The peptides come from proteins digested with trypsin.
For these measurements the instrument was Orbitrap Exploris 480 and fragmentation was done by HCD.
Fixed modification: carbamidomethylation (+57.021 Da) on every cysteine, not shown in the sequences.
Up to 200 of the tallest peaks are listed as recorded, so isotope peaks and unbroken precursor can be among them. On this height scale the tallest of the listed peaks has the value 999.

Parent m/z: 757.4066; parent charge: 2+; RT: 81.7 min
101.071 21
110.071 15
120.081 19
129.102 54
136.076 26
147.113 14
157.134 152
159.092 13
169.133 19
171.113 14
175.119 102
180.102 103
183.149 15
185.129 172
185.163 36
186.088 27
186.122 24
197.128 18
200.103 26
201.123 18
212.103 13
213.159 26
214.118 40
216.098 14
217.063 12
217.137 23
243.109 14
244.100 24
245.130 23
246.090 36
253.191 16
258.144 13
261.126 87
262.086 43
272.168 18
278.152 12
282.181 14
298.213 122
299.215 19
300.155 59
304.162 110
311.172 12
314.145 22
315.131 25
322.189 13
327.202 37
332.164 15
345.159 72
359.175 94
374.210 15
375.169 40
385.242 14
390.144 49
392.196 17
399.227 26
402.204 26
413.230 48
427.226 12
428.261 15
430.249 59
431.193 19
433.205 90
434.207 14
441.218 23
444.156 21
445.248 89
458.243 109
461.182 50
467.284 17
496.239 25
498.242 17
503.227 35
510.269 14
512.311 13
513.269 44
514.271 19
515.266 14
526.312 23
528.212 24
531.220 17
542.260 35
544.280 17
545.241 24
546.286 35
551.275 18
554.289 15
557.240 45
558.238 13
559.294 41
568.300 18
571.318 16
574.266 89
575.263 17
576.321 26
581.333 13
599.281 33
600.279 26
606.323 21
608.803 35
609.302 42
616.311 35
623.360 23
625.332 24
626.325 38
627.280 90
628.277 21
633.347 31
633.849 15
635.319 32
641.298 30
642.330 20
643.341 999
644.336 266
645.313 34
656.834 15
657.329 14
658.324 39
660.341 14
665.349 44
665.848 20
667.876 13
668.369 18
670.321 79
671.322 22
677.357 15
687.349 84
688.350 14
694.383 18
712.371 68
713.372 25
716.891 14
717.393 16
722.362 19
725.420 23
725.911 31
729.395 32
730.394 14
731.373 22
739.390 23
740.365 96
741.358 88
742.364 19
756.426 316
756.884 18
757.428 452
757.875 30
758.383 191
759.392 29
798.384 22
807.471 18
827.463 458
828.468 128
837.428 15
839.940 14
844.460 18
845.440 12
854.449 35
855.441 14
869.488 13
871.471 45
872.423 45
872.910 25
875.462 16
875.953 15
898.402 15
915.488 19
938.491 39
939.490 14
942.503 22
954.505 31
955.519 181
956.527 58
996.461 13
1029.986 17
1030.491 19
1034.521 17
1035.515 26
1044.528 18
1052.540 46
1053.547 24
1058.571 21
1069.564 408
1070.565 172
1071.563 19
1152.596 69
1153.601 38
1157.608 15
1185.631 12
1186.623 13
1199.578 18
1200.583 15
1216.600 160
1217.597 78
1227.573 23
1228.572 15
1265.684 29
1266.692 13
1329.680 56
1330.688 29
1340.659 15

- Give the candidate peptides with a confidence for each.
  AIIM[+15.9949]NQALPIEER
Confidence: 0.99

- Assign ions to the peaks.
  y1	175.12
y2	304.16
y3	433.21
y4	546.29
y5	643.34
y7	827.46
y8	955.52
y9	1069.56
y10	1216.60
y10^2	608.80
y11	1329.68
y11^2	665.35
b2	185.13
b3	298.21
b4	445.25
b5	559.29
b6	687.35
b8	871.47
y5-18	625.33
y8-17	938.49
y9-17	1052.54
y10-64	1152.60
y10-17	1199.58
y11-64	1265.68
y11-64^2	633.35
y11-17^2	656.83
b5-17	542.26
b6-17	670.32
b7-17	741.36
b8-64	807.47
b8-17	854.45
a2	157.13
internal QA	200.10
internal NQ	243.11
internal IM[+15.9949]	261.13
internal M[+15.9949]N	262.09
internal ALP	282.18
internal NQA	314.15
internal IIM[+15.9949]	374.21
internal IM[+15.9949]N	375.17
internal M[+15.9949]NQ	390.14
internal M[+15.9949]NQA	461.18
internal IM[+15.9949]NQ	503.23
Q immonium	101.07
b3 iso1	299.22
y3 iso1	434.21
y10^2 iso1	609.30
y11-64^2 iso1	633.85
y11^2 iso1	665.85
b6-17 iso1	671.32
b6 iso1	688.35
b7-17 iso1	742.36
y7 iso1	828.47
y8-17 iso1	939.49
y8 iso1	956.53
y9-17 iso1	1053.55
y9 iso1	1070.57
y9 iso2	1071.56
y10-64 iso1	1153.60
y10-17 iso1	1200.58
y10 iso1	1217.60
y11-64 iso1	1266.69
y11 iso1	1330.69

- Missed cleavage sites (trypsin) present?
  Zero missed sites.

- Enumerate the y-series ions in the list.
  y1, y2, y3, y4, y5, y7, y8, y9, y10 and y11.

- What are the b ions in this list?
  b2, b3, b4, b5, b6 and b8.